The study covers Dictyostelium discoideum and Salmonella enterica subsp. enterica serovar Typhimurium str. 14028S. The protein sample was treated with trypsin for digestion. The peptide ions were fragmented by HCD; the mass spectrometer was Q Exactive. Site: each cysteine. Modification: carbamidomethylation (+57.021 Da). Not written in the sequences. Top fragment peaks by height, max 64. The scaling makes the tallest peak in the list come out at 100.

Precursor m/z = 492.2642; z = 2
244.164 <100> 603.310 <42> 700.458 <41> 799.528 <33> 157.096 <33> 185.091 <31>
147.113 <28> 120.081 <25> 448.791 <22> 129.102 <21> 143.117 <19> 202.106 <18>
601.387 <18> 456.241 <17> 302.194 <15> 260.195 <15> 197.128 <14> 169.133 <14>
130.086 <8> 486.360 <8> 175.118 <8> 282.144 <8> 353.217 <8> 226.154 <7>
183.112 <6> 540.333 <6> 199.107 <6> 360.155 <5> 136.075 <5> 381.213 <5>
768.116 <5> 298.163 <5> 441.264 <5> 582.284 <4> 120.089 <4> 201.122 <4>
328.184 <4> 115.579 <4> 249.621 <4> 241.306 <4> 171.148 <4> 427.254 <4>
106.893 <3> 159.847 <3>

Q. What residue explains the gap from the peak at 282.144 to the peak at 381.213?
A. The distance between the peaks is 99.069, which fits the residue mass of valine (V), 99.068.

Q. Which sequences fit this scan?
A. [Gln->pyro-Glu]-QVAVFPDPK (confidence 0.98)

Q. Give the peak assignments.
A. 120.081 [imm F], 129.102 [y1-18], 130.086 [y1-17], 147.113 [y1], 183.112 [a2], 226.154 [y2-18], 244.164 [y2], 282.144 [b3], 353.217 [a4], 360.155 [internal FPD], 381.213 [b4], 456.241 [y4], 603.310 [y5]
Looks chimeric with: SPVVDILLK [z=2] - 185.091 [b2], 260.195 [y2], 486.360 [y4], 601.387 [y5], 700.458 [y6], 799.528 [y7]